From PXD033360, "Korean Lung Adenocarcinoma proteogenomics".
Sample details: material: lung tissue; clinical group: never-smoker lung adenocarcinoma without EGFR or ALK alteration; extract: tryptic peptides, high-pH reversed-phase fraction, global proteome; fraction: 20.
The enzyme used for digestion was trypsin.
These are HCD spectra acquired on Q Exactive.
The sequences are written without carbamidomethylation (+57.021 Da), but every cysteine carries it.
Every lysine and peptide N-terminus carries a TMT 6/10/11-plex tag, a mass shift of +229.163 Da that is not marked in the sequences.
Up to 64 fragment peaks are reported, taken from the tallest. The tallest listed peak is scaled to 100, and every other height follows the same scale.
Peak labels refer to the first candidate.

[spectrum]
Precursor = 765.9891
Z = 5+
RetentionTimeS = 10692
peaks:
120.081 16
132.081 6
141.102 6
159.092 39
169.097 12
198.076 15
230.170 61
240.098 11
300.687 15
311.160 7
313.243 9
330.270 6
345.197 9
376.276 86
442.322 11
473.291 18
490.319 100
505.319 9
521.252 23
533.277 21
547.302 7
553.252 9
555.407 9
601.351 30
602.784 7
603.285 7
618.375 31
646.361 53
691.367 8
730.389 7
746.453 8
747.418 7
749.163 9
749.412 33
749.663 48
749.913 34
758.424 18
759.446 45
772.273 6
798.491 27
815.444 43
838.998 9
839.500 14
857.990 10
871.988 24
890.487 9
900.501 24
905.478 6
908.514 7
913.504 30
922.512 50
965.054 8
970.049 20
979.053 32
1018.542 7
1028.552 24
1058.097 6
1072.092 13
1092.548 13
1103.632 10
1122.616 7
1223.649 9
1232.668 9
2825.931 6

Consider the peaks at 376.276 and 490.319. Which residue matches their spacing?
Peak-to-peak difference 114.043; matches asparagine (N), residue mass 114.043.

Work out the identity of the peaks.
y1 +K at 376.276; y2 +N at 490.319; y3 +Q at 618.375; y4 +E at 747.418; b1 +D at 345.197; b3 +ST at 533.277; b4 +L at 646.361; b5 +I at 759.446; b6 +M at 890.487; b7 +Q at 1018.542; b11^2 at 758.424; b12^2 +N at 815.444; b13^2 +L at 871.988; b14^2 +T at 922.512; b15^2 +L at 979.053; b16^2 +W at 1072.092; b17^2 +T at 1122.616; b19^2 +SD at 1223.649; y2-NH3 at 473.291; y3-NH3 at 601.351; y4-NH3 at 730.389; b11-H2O^2 at 749.412; b11-NH3^2 at 749.913; b14-H2O^2 at 913.504; b15-H2O^2 at 970.049; imm(W) at 159.092; cleaved tag at 230.170

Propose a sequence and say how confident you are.
DSTLIMQLLRDNLTLWTSDM[Oxidation]QGDGEEQNK
ID confidence: almost certain
Also possible: none
Probable second peptide in the scan: VILQDFTGVPAVVDFAAM[Oxidation]R [z=3] - b2 at 442.322; b3 at 555.407; b5 at 798.491; y10 at 1092.548; b8 at 1103.632